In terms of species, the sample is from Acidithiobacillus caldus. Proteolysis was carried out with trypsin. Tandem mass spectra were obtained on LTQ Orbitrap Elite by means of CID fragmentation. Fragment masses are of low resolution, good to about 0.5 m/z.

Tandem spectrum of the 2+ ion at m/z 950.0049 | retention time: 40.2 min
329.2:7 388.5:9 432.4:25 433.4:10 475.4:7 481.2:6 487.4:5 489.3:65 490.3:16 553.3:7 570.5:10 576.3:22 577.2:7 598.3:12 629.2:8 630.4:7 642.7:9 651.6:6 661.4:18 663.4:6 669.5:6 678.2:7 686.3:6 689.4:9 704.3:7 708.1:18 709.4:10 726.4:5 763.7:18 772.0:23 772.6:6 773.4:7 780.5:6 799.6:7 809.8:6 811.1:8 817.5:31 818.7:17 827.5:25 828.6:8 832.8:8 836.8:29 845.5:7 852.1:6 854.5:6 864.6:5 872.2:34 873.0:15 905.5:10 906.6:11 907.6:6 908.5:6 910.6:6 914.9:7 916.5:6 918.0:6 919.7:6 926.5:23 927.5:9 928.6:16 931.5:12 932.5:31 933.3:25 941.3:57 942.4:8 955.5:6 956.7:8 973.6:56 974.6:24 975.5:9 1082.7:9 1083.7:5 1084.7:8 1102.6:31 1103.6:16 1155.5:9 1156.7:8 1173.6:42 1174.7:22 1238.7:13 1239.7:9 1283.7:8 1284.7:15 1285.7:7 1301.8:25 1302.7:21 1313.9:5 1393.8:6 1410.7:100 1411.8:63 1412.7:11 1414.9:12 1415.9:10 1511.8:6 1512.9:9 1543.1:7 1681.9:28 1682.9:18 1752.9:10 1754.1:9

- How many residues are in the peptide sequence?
  Residues: 19.

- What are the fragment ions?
  y5+ at 489.3 | y7+ at 661.4 | y8+ at 817.5 | y9+ at 916.5 | y10+ at 973.6 | y10++ at 487.4 | y11+ at 1102.6 | y12+ at 1173.6 | y13+ at 1301.8 | y13++ at 651.6 | y14+ at 1414.9 | y14++ at 708.1 | y15++ at 772.0 | y17++ at 872.2 | b6+ at 598.3 | b7+ at 726.4 | b9+ at 926.5 | b11+ at 1082.7 | b12+ at 1238.7 | b14+ at 1410.7 | b15+ at 1511.8 | b17+ at 1681.9 | b18+ at 1752.9 | y8-H2O+ at 799.6 | y11-H2O+ at 1084.7 | y13-H2O+ at 1283.7 | y13-NH3+ at 1284.7 | y16-H2O++ at 827.5 | b7-NH3+ at 709.4 | b8-NH3+ at 780.5 | b9-H2O+ at 908.5 | b14-NH3+ at 1393.8 | a4+ at 329.2 | parent-H2O++ at 941.3 | y5+ iso1 at 490.3 | y8+ iso1 at 818.7 | b9+ iso1 at 927.5 | y10+ iso1 at 974.6 | b11+ iso1 at 1083.7 | y11+ iso1 at 1103.6 | y12+ iso1 at 1174.7 | b12+ iso1 at 1239.7 | y13-NH3+ iso1 at 1285.7 | y13+ iso1 at 1302.7 | b14+ iso1 at 1411.8 | y14+ iso1 at 1415.9 | b17+ iso1 at 1682.9 | b18+ iso1 at 1754.1

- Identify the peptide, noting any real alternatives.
    GVAEQLQAEGVRGDTGIAK: 99%

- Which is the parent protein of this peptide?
  Aspartokinase (BAE30_16440, A0A1E7YRP5), residues 323 to 341 (other genes whose proteins hold it: 1).

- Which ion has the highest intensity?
  The signal at m/z 1410.7 corresponds to b14+, namely the first 14 residues (GVAEQLQAEGVRGD), charge 1+.

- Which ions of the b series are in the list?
  b6, b7, b9, b11, b12, b14, b15, b17 and b18.

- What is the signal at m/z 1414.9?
  m/z 1414.9 is identified as y14+, representing the last 14 residues (LQAEGVRGDTGIAK), charge 1+.